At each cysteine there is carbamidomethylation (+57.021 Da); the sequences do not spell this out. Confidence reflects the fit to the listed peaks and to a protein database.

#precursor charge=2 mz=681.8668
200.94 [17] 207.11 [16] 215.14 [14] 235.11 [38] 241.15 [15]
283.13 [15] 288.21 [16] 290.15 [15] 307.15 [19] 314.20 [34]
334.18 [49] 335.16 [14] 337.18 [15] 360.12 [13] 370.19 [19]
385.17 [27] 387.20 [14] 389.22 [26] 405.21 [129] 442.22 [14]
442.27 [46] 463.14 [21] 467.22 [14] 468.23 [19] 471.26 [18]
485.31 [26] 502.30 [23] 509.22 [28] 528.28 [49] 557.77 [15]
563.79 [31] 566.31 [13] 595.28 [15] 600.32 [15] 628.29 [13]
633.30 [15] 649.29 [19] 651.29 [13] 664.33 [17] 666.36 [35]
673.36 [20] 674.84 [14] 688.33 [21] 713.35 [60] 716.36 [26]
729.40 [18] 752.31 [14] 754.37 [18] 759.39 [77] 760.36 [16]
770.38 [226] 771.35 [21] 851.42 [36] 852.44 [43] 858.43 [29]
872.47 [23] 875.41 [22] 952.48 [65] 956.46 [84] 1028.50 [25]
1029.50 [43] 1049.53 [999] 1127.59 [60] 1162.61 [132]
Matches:
* SLLPTGEYIVDR 99%
Mods: none; Molecular formula: C61H99N15O20; Theoretical neutral mass: 1361.7191 Da; Error: -0.0 ppm; Intensity explained: 46%; Bonds covered: 7 of 11; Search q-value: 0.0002; From protein: Oligomycin resistance ATP-dependent permease YOR1 (YOR1, P53049); Location: 49-60; Protein's organism: Saccharomyces cerevisiae; Precursor neutral mass: 1361.719 Da
Fragment assignments: 290.15: y2, 314.20: b3, 385.17: internal-PTGE, 389.22: y3, 468.23: y8-17(2+), 502.30: y4, 673.36: precursor-17(2+), 851.42: y7, 952.48: y8, 1049.53: y9, 1162.61: y10

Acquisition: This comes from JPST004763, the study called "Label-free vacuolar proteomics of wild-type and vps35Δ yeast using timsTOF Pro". Source organism: Saccharomyces cerevisiae. Conditions of this sample: strain: BY4741; material: isolated vacuoles; genotype: vps35 deletion; time: stationary phase. The digesting enzyme was trypsin. Instrument | timsTOF Pro.